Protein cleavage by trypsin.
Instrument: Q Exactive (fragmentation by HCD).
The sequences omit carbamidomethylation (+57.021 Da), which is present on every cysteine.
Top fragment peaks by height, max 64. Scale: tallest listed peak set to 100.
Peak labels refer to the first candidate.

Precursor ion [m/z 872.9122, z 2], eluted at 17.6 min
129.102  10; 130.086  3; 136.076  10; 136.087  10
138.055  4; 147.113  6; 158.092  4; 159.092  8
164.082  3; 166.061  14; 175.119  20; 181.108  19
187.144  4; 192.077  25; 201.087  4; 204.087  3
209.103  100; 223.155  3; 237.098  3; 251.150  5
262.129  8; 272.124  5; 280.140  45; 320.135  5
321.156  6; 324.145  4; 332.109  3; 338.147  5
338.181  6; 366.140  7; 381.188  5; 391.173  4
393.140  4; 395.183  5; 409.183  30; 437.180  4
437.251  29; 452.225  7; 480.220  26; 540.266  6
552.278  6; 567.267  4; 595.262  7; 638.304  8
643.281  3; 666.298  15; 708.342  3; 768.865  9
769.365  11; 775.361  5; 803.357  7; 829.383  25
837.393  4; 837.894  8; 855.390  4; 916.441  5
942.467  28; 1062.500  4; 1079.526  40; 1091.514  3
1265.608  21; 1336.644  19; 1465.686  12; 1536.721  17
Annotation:
175.119: y1
338.181: y2
437.251: y3
552.278: y4
829.383: y6
942.467: y7
1265.608: y9
1336.644: y10
1465.686: y11
1536.721: y12
768.865: y12²⁺
837.393: y13²⁺
209.103: b2
280.140: b3
409.183: b4
480.220: b5
666.298: b6
803.357: b7
916.441: b8
158.092: y1-NH3
321.156: y2-NH3
1062.500: y8-NH3
262.129: b3-H2O
391.173: b4-H2O
181.108: a2
381.188: a4
452.225: a5
638.304: a6
775.361: a7
201.087: int. AE
223.155: int. HL-CO
251.150: int. HL
272.124: int. AEA
320.135: int. HAE-H2O
324.145: int. WH
338.147: int. HAE
393.140: int. YND
395.183: int. AWH
136.076: imm. Y
159.092: imm. W
769.365: y12²⁺+i
837.894: y13²⁺+i
Suggested sequence: AHAEAWHLYNDVYR - firm
Explained intensity: 77%
Observed mass: 1743.810 Da
Order not fixed by the main ion series: Y9-N10